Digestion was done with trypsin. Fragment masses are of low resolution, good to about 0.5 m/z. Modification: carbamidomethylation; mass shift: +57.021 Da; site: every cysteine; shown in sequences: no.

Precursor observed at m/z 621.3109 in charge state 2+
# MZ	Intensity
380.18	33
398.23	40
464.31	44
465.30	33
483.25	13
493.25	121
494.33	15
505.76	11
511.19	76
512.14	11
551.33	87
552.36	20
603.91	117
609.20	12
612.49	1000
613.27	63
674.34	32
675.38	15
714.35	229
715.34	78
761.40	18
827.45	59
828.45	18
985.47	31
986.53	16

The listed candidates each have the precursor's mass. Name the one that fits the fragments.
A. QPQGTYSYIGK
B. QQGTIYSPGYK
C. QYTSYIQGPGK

B, that is, QQGTIYSPGYK. Matches (b and y ions) = 2 for A, 6 for B and 0 for C.

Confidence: secure
Ions assigned: 398.23: b4-NH3 | 464.31: y4 | 493.25: y9^2 | 511.19: b5-NH3 | 512.14: b5-NH3 13C | 551.33: y5 | 552.36: y5 13C | 612.49: p-H2O^2 | 674.34: b6-NH3 | 675.38: b6-NH3 13C | 714.35: y6 | 715.34: y6 13C | 761.40: b7-NH3 | 827.45: y7 | 828.45: y7 13C | 985.47: y9 | 986.53: y9 13C